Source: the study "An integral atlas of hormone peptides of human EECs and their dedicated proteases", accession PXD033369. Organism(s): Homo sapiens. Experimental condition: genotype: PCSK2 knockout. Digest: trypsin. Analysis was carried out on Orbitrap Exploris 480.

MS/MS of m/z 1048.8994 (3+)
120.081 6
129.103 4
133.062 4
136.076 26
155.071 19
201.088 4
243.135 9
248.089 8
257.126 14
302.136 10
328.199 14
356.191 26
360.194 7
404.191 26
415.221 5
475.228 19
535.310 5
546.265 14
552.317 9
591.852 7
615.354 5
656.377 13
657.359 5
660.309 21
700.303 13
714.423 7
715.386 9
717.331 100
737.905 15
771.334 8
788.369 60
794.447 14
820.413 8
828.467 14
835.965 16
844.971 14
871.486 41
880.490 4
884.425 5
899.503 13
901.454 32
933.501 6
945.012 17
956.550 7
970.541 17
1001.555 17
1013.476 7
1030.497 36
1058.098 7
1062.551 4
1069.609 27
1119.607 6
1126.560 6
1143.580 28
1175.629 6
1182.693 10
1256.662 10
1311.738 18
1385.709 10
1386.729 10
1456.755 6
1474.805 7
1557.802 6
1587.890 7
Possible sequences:
1) VGAGAPVYLAAVLEYLTAEILELAGNAARDN (0.99)
Mass error: +8.3 ppm; Cleavages seen: 25 of 30; Precursor neutral mass: 3143.676 Da; Cleavage: one end was not made by the enzyme; Order not shown by the fragments: V1-A5, P6-V7
Assignments: 129.103 (a(2)); 133.062 (y(1)); 136.076 (imm Y); 201.088 (int AE); 243.135 (int LE); 248.089 (y(2)); 257.126 (int NAA); 302.136 (int TAE); 328.199 (a(5)); 356.191 (b(5)); 360.194 (int PVY); 404.191 (y(3)); 415.221 (int LTAE); 475.228 (y(4)); 546.265 (y(5)); 552.317 (b(7)); 615.354 (int PVYLAA); 660.309 (y(6)); 700.303 (y(7)-NH3); 715.386 (b(8)); 717.331 (y(7)); 788.369 (y(8)); 828.467 (b(9)); 884.425 (y(9)-NH3); 899.503 (b(10)); 901.454 (y(9)); 970.541 (b(11)); 1013.476 (y(10)-NH3); 1030.497 (y(10)); 1069.609 (b(12)); 1126.560 (y(11)-NH3); 1143.580 (y(11)); 1182.693 (b(13)); 1256.662 (y(12)); 1311.738 (b(14)); 1385.709 (y(13)); 1386.729 (y(26)-NH3^2+); 1456.755 (y(14)); 1474.805 (b(15)); 1557.802 (y(15)); 1587.890 (b(16))